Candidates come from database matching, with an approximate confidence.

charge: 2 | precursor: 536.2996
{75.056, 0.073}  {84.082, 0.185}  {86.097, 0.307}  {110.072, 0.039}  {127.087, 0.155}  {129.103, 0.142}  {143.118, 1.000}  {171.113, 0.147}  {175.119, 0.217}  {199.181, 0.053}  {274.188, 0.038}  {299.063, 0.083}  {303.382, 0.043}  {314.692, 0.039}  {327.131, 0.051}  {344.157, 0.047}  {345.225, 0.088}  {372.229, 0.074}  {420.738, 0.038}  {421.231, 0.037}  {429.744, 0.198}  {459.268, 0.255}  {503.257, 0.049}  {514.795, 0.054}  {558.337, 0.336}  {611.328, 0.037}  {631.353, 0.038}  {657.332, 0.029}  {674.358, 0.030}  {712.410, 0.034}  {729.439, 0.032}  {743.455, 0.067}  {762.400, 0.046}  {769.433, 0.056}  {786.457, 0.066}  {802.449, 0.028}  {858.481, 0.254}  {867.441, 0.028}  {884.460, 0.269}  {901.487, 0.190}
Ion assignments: immonium L/I 86.097 | a2 143.118 | b2 171.113 | y1 175.119 | y2 274.188 | DGK[+43.0058] internal 344.157 | y3 345.225 | y4 459.268 | y5 558.337 | y6-NH3 712.410 | y6 729.439 | y7-NH3 769.433 | y7 786.457 | y8-NH3 884.460 | y8 901.487
Shortlist:
1. GIDGK[+43.0058]VNAVR (confidence 0.90)
Mods: carbamylation on K5
Chemical formula: C44H78N16O15
Share of listed intensity explained: 62%
Source protein: CTP synthase (pyrG, Q6LYU4)
Position in protein: 362-371
Taxon: Methanococcus maripaludis
Observed mass: 1070.585 Da
Order taken from the database: G1-I2

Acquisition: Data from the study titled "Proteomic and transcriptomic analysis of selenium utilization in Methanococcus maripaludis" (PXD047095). Biological source: Methanococcus maripaludis. The sample: strain: JJ (DSM 2067); genome: CP026606; material: cells; medium: McSe medium. enzyme=trypsin. Recorded with HCD fragmentation (instrument: Q Exactive).